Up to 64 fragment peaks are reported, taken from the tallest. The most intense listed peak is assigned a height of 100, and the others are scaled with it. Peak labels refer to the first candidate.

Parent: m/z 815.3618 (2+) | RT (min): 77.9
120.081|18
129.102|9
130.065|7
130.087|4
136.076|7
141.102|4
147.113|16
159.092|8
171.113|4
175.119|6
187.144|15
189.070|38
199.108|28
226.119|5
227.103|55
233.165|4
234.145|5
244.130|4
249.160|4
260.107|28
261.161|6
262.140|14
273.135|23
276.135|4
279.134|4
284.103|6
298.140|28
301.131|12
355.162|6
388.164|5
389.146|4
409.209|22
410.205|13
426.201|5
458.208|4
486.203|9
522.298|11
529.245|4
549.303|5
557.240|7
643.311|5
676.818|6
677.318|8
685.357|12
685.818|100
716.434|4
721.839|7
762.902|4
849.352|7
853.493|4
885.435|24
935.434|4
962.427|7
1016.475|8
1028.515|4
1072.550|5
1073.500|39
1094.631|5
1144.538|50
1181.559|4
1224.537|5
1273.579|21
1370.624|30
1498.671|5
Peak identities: y1 +K at 147.113, y2 +D at 262.140, y3 +F at 409.209, y4 +L at 522.298, y5 +Y at 685.357, y7 +AE at 885.435, y8 +M at 1016.475, y9 +G at 1073.500, y10 +A at 1144.538, y11 +E at 1273.579, y12 +P at 1370.624, y12(2+) at 685.818, b2 +MG at 189.070, b3 +A at 260.107, b5 +PE at 486.203, b6 +A at 557.240, y1-H2O at 129.102, y1-NH3 at 130.087, y2-H2O at 244.130, y12-H2O(2+) at 676.818, a5 at 458.208, a6 at 529.245, PE-CO internal at 199.108, GAP internal at 226.119, PE internal at 227.103, LF-CO internal at 233.165, LF internal at 261.161, APE internal at 298.140, GAPE internal at 355.162, immonium F at 120.081, immonium Y at 136.076, y12-H2O(2+) iso1 at 677.318
Likeliest peptide: MGAPEAGMAEYLFDK
Conf.: very likely
Next best: nothing close
Mods: none | Elemental formula: C72H108N16O23S2 | Monoisotopic mass: 1628.7215 Da | Matched intensity: 75% | Backbone bonds with an ion: 12 of 14 | From protein: Ferritin heavy chain (Fth1, P09528) | Protein's organism: Mus musculus | Observed mass: 1628.709 Da

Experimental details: The specimen is from Mus musculus. The sample: material: brain tryptic digest; dose: 100 ng peptide injected. The peptides result from digestion with trypsin. The spectra come from Q Exactive, and fragmentation was by HCD.